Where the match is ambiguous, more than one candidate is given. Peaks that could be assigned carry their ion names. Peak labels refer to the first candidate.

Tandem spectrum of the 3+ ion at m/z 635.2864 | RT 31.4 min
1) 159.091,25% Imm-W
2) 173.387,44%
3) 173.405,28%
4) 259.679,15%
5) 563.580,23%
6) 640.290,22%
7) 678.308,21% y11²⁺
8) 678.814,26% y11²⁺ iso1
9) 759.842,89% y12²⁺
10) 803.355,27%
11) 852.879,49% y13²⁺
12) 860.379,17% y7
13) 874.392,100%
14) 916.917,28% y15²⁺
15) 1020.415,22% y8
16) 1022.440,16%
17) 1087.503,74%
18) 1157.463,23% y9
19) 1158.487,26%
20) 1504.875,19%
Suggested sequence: AGAWYVVHC[Carbamidomethyl]YSGYENK
Confidence: 90%
Alternatives: none close
Elemental formula: C87H118N22O25S; Calculated mass: 1902.8359 Da; Mass error: +0.8 ppm; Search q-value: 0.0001; Protein match: Transcription termination/antitermination protein NusG (nusG, A0A0D8FWQ0); Precursor neutral mass: 1902.837 Da; Order not shown by the fragments: G2-A3, Y10-K16

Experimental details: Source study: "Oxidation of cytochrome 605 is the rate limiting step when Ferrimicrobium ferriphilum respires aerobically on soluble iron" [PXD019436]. Sample origin: Ferrimicrobium acidiphilum DSM 19497. Experimental condition: run type: fraction series; strain: DSM 19497; material: cells; fraction: basic reverse phase fraction 04. The protease used was trypsin. Instrument: Orbitrap Fusion, HCD.